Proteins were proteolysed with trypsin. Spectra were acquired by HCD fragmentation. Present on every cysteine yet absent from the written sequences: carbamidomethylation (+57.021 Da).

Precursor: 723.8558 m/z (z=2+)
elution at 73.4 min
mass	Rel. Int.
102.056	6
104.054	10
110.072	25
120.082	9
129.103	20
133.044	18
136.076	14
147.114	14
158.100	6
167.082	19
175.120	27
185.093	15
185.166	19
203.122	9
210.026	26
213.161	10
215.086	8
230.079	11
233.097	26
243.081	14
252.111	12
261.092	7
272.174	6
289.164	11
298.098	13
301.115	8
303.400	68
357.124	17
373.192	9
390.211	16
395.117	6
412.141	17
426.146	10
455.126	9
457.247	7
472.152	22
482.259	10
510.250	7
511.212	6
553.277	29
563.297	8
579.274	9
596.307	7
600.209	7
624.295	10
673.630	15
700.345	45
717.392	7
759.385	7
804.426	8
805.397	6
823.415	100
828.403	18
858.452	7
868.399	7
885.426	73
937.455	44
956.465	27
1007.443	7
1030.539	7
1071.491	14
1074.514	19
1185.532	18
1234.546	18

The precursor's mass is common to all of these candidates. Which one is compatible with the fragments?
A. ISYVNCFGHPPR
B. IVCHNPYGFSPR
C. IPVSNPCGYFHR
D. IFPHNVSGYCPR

B
b and y ions matched to peaks: 3 for A, 11 for B, 1 for C and 2 for D.

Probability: 99%
Assignments: 175.12: y1; 272.17: y2; 563.30: y5; 823.42: y7; 937.46: y8; 1074.51: y9; 1234.55: y10; 213.16: b2; 373.19: b3; 510.25: b4; 624.30: b5; 805.40: y7-18; 185.17: a2; 482.26: a4; 412.14: CHN internal; 511.21: VCHN internal; 110.07: immonium H; 120.08: immonium F; 133.04: immonium C(cam); 136.08: immonium Y
Probably mixed in: EMNDAGQFYTNR/2 at m/z 723.31, with 261.09: b2; 289.16: y2; 390.21: y3; 553.28: y4; 700.35: y5; 828.40: y6; 885.43: y7; 956.47: y8; 1071.49: y9; 1185.53: y10